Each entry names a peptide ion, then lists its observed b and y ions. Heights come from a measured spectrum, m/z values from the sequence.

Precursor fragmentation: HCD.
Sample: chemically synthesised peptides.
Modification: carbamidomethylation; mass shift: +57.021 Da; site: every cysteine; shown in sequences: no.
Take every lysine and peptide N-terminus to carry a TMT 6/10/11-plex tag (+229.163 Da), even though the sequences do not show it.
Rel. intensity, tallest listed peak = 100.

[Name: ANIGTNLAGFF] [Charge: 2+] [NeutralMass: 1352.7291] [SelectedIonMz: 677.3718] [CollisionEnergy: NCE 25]
  Ion m/z    Height annotation
=============================
   166.09        23        y1
   313.15        36        y2
   370.18         9        y3
   415.25         3        b2
   441.21         9        y4
   528.33         9        b3
   585.36         8        b4
   686.40        12        b5
   800.45        57        b6
   913.53        35        b7
   984.57        44        b8
  1041.59       100        b9

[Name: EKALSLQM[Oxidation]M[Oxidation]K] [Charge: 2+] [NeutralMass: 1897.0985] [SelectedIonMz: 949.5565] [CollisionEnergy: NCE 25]
  Ion m/z    Height annotation
=============================
   359.21        36        b1
   376.28        60        y1
   523.31        27        y2
   670.35        40        y3
   716.47        71        b2
   770.45       100      y9^2
   798.41        50        y4
   900.59        87        b4
   911.49        31        y5
   987.62        55        b5
   998.52        66        y6
  1100.71        68        b6
  1111.61        40        y7
  1182.64        46        y8
  1228.77        64        b7
  1539.90        16        y9

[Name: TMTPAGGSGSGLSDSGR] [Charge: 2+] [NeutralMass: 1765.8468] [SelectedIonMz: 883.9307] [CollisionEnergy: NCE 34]
  Ion m/z    Height annotation
=============================
   175.12        11        y1
   232.14         3        y2
   319.17       100        y3
   331.22        37        b1
   434.20         4        y4
   462.26        47        b2
   521.23         5        y5
   563.31        78        b3
   602.78         6     y14^2
   634.32         2        y6
   653.31         2     y15^2
   691.34         4        y7
   731.40        11        b5
   778.37         2        y8
   788.42         6        b6
   835.39         4        y9
   845.44         6        b7
   922.42         4       y10
   932.47         5        b8
   979.44         5       y11
   989.49         3        b9
  1036.47        11       y12
  1076.52         4       b10
  1107.50         5       y13
  1133.55         6       b11
  1204.56        67       y14
  1246.63         7       b12
  1305.60        14       y15
  1333.66         1       b13
  1436.64        11       y16
  1448.69        16       b14
  1592.74         3       b16

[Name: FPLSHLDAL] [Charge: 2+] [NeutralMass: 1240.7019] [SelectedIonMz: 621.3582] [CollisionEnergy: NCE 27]
  Ion m/z    Height annotation
=============================
   203.14         2        y2
   318.17         1        y3
   377.24         6        b1
   406.24        48      b5^2
   431.25         3        y4
   462.78        30      b6^2
   520.29       100      b7^2
   555.81        74      b8^2
   568.31         3        y5
   587.38         4        b3
   655.34         1        y6
   674.41         9        b4
   811.47         5        b5
   865.48         1        y8

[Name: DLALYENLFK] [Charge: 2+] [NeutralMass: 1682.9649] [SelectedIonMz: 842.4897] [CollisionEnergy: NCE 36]
  Ion m/z    Height annotation
=============================
   345.20        74        b1
   376.28        64        y1
   458.28        55        b2
   523.34        50        y2
   529.32       100        b3
   636.43        21        y3
   642.40        79        b4
   750.47        35        y4
   805.47        36        b5
   879.51        33        y5
   934.51        36        b6
  1042.58        47        y6
  1048.55        37        b7
  1155.66        27        y7
  1161.64        26        b8
  1226.70        24        y8
  1308.70        11        b9
  1339.78        17        y9

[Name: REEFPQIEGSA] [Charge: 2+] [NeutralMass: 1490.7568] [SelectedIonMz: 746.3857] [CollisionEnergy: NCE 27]
  Ion m/z    Height annotation
=============================
   177.09         7        y2
   234.11         5        y3
   363.15         6        y4
   386.27         3        b1
   476.24         5        y5
   508.77        29      b6^2
   515.31         4        b2
   565.31        36      b7^2
   629.84       100      b8^2
   644.36        16        b3
   658.35        48      b9^2
   701.35        16        y7
   701.86        62     b10^2
   791.42        25        b4
   848.41         8        y8
  1016.54        12        b6
  1129.62        10        b7
  1258.66         5        b8

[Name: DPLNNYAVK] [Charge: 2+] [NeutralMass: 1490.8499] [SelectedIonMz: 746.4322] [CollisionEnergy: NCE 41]
  Ion m/z    Height annotation
=============================
   345.20       100        b1
   376.28        56        y1
   442.25        11        b2
   475.34        26        y2
   546.38        26        y3
   555.33        12        b3
   669.38        15        b4
   709.44        13        y4
   783.42        19        b5
   823.49        10        y5
   937.53        14        y6
   946.48        14        b6
  1017.52        12        b7
  1050.61         3        y7
  1116.59         5        b8
  1147.67        22        y8

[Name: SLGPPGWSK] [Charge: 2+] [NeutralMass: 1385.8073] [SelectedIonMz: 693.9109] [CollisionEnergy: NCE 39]
  Ion m/z    Height annotation
=============================
   317.20       100        b1
   376.28        35        y1
   402.23        12      y5^2
   430.29        57        b2
   450.76        36      y6^2
   463.31        48        y2
   487.31        88        b3
   584.36        12        b4
   649.39        18        y3
   681.41         3        b5
   706.41        21        y4
   738.43        13        b6
   803.46        48        y5
   900.51        44        y6
   924.51         7        b7
   957.54        39        y7
  1011.55         3        b8
  1070.62         9        y8

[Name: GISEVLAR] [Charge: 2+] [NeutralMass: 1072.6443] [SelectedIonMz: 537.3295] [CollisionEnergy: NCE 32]
  Ion m/z    Height annotation
=============================
   175.12       100        y1
   246.16         6        y2
   287.19        10        b1
   359.24         4        y3
   400.28        13        b2
   458.31        37        y4
   487.31         9        b3
   616.35        76        b4
   674.38        19        y6
   715.42        96        b5
   787.47         9        y7
   828.50        68        b6
   899.54        55        b7

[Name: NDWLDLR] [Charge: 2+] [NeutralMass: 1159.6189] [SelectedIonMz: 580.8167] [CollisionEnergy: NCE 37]
  Ion m/z    Height annotation
=============================
   175.12        19        y1
   288.20       100        y2
   344.21         5        b1
   403.23         1        y3
   459.24        27        b2
   516.31         1        y4
   645.32        14        b3
   702.39        11        y5
   758.40         7        b4
   817.42         2        y6
   873.43        53        b5
   986.51         2        b6

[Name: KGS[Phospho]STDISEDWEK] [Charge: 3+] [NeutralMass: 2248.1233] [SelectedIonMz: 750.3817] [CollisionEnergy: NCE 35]
  Ion m/z    Height annotation
=============================
   294.22         5      b1^2
   322.73        12      b2^2
   376.28       100        y1
   406.23         3      b3^2
   505.32        54        y2
   557.78        42      b6^2
   587.43         8        b1
   614.32         7      b7^2
   691.40        66        y3
   722.36        14      b9^2
   779.87         8     b10^2
   806.42        37        y4
   935.47        13        y5
   999.53         8        b5
  1022.50        31        y6
  1135.58        14        y7
  1250.61         4        y8
  1438.69         4       y10

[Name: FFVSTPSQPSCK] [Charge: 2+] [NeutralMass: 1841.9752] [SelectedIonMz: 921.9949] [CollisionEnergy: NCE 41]
  Ion m/z    Height annotation
=============================
   376.28        37        y1
   377.24       100        b1
   524.31        90        b2
   536.31        19        y2
   623.38        45        b3
   710.41        34        b4
   720.39        87        y4
   811.46        14        b5
   848.45         4        y5
   935.48         4        y6
   995.54         2        b7
  1032.53        21        y7
  1220.61         4        y9

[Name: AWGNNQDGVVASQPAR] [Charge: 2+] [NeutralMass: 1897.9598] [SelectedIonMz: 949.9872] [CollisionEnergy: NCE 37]
  Ion m/z    Height annotation
=============================
   175.12        23        y1
   246.16         1        y2
   301.21        62        b1
   343.21        22        y3
   414.24         2      y8^2
   471.27         5        y4
   487.29        25        b2
   544.31        12        b3
   558.30         9        y5
   629.34        16        y6
   658.35        15        b4
   728.40        13        y7
   772.39        11        b5
   827.47         3        y8
   884.49       100        y9
   900.45         8        b6
   999.52        13       y10
  1015.48        28        b7
  1072.50        18        b8
  1127.58         8       y11
  1171.57        17        b9
  1241.62         7       y12
  1270.64         9       b10
  1341.67         5       b11
  1355.67         6       y13
  1412.69        22       y14
  1428.71         3       b12
  1556.77         3       b13
  1598.77        15       y15
  1724.86         4       b15

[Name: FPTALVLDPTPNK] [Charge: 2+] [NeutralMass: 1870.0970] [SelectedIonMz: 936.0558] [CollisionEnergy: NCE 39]
  Ion m/z    Height annotation
=============================
   376.28        29        y1
   377.24       100        b1
   474.29         5        b2
   490.32         4        y2
   575.34        11        b3
   587.37        99        y3
   646.38        24        b4
   688.42         8        y4
   759.46        28        b5
   785.47        91        y5
   858.53        17        b6
   900.50        10        y6
   971.61         6        b7
  1013.58         6        y7
  1086.64        23        b8
  1112.65         3        y8
  1225.74         2        y9
  1284.74         1       b10
  1494.87         2       y12